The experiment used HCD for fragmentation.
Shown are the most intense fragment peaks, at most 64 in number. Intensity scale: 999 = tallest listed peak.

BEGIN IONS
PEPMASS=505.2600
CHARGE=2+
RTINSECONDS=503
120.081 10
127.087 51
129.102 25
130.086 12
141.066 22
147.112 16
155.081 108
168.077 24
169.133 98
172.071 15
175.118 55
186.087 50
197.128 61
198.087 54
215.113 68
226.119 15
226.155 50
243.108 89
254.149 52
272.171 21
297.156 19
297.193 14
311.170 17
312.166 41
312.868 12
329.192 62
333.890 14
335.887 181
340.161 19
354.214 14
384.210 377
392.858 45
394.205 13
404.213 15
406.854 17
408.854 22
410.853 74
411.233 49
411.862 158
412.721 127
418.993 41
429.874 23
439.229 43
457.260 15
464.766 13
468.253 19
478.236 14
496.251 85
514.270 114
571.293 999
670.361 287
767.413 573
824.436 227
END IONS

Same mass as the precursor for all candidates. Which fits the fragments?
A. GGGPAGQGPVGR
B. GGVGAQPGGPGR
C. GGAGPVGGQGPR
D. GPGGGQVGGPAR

Answer: C, GGAGPVGGQGPR. b and y ion matches: 4 for A, 2 for B, 15 for C and 3 for D.

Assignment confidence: almost certain
Fragment assignments:
m/z 175.12: y1+
m/z 272.17: y2+
m/z 329.19: y3+
m/z 514.27: y5+
m/z 571.29: y6+
m/z 670.36: y7+
m/z 767.41: y8+
m/z 384.21: y8++
m/z 824.44: y9+
m/z 412.72: y9++
m/z 186.09: b3+
m/z 243.11: b4+
m/z 340.16: b5+
m/z 439.23: b6+
m/z 496.25: b7+
m/z 312.17: y3-NH3+
m/z 168.08: b3-H2O+
m/z 478.24: b7-H2O+
m/z 215.11: a4+
m/z 411.23: a6+
m/z 468.25: a7+
m/z 127.09: int(GP-CO)
m/z 155.08: int(GP)
m/z 169.13: int(PV-CO)
m/z 197.13: int(PV)
m/z 226.12: int(AGP)
m/z 254.15: int(GPV)
m/z 311.17: int(GPVG)